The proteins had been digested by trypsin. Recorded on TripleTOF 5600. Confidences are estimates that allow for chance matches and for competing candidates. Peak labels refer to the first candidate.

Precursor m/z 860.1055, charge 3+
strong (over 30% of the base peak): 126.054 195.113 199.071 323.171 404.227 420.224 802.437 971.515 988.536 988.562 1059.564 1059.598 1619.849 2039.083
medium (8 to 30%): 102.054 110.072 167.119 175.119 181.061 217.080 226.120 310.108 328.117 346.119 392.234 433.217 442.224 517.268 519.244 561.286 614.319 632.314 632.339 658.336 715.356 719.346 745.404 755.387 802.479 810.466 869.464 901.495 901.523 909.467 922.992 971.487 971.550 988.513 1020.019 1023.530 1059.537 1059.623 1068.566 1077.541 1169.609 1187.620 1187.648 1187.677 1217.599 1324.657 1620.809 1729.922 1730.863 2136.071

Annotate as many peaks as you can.
175.119: y1 | 404.227: y3 | 519.244: y4 | 632.339: y5 | 802.437: y7 | 901.523: y8 | 988.536: y9 | 1059.564: y10 | 1187.648: y11 | 1619.849: y15 | 922.992: y17++ | 971.515: y18++ | 2039.083: y19 | 1020.019: y19++ | 1068.566: y20++ | 217.080: b2 | 346.119: b3 | 614.319: y5-H2O | 1169.609: y11-H2O | 1729.922: y16-H2O | 1730.863: y16-NH3 | 199.071: b2-H2O | 328.117: b3-H2O | 102.054: a1 | 167.119: internal PP-CO | 195.113: internal PP | 226.120: internal PQ | 323.171: internal PPQ | 420.224: internal PPPQ | 433.217: internal PPTH | 632.314: internal PPTHQA | 658.336: internal PQPPTH | 110.072: imm H

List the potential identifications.
(ac)-SSEPPPPPQPPTHQASVGLLDTQR [almost certain, 99%]

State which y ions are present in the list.
y1, y3, y4, y5, y7, y8, y9, y10, y11, y15, y17, y18, y19 and y20.

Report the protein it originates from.
CSD domain-containing protein (CARHSP1, A0ABI7WNV9), residues 2 to 25.